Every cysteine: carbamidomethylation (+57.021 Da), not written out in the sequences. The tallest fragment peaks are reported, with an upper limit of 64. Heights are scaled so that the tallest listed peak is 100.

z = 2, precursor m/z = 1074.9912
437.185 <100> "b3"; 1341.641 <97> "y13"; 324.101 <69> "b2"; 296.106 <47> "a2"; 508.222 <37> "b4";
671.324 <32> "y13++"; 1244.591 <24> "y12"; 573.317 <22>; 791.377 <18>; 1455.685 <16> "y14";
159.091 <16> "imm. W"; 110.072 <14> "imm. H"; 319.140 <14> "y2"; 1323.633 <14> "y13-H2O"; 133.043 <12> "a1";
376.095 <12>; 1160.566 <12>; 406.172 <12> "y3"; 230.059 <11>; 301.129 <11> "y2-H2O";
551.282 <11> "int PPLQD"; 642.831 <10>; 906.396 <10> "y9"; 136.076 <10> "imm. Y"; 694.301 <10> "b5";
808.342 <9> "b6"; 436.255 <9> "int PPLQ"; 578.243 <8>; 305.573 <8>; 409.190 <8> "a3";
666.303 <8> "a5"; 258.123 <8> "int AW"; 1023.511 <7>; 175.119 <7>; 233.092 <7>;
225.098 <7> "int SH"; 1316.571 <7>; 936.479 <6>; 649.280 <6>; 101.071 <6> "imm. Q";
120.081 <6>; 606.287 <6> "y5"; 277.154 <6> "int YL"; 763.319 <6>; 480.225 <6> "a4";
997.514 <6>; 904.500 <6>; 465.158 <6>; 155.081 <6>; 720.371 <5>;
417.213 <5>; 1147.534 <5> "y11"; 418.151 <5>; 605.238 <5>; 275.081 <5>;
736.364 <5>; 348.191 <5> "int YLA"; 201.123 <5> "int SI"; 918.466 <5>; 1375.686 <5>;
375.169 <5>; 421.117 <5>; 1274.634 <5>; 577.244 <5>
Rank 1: CYLAWNPPLQDGGASISHY [almost certain]
Formula: C97H137N25O29S; Monoisotopic mass: 2147.9735 Da; Precursor error: -2.6 ppm; Explained intensity: 73%; Cleavages seen: 11 of 18; Protein match: Titin (Ttn, A2ASS6); Species: Mus musculus; Measured neutral mass: 2147.968 Da; Residues whose order the peaks leave open: C1-Y2, L9-Q10, D11-A14, S15-I16, H18-Y19

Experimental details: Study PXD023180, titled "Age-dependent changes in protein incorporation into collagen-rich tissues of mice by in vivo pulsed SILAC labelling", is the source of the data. The sample analysed here came from Mus musculus. The sample: treatment: pulsed SILAC heavy lysine diet. The protein sample was treated with trypsin for digestion. The fragments were produced by HCD.